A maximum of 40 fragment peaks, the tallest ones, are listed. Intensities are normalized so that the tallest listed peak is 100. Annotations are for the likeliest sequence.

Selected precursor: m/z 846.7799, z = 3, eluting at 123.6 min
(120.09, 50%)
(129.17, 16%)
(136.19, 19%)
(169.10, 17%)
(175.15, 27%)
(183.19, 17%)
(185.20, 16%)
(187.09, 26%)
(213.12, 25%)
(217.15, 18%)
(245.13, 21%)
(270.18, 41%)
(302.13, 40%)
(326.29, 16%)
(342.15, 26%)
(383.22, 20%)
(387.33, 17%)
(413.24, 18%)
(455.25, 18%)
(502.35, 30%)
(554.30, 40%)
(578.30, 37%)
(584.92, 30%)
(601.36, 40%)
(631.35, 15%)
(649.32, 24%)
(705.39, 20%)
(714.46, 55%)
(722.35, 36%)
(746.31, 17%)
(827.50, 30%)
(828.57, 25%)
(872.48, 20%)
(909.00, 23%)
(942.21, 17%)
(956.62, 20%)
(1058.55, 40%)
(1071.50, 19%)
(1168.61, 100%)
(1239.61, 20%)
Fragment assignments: {"imm F": 120.09, "y1": 175.15, "b2": 270.18, "b6++": 326.29, "b3": 383.22, "y3": 387.33, "y4": 502.35, "b5": 554.30, "y10++": 584.92, "y5": 601.36, "b7-NH3": 705.39, "y6": 714.46, "b7": 722.35, "y7": 827.50, "y16++": 909.00, "y8": 956.62, "y9": 1071.50, "y10": 1168.61, "y11": 1239.61}
Assignment: (+42.01)-LNIGNPAPFGFEAPDEILVDVIR (0.85)
Chemical formula: C117H180N28O35 | Monoisotopic mass: 2537.3166 Da | Mass error: +0.5 ppm | Intensity explained: 57% | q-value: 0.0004 | Observed mass: 2537.318 Da | Residues the ladder does not order: L1-N2, G4-N5, P8-E12, V21-I22

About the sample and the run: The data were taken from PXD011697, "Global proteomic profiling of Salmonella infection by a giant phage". Digestion protease: trypsin. Instrument | Orbitrap Fusion Lumos. Expect fragment mass errors of up to 0.5 m/z.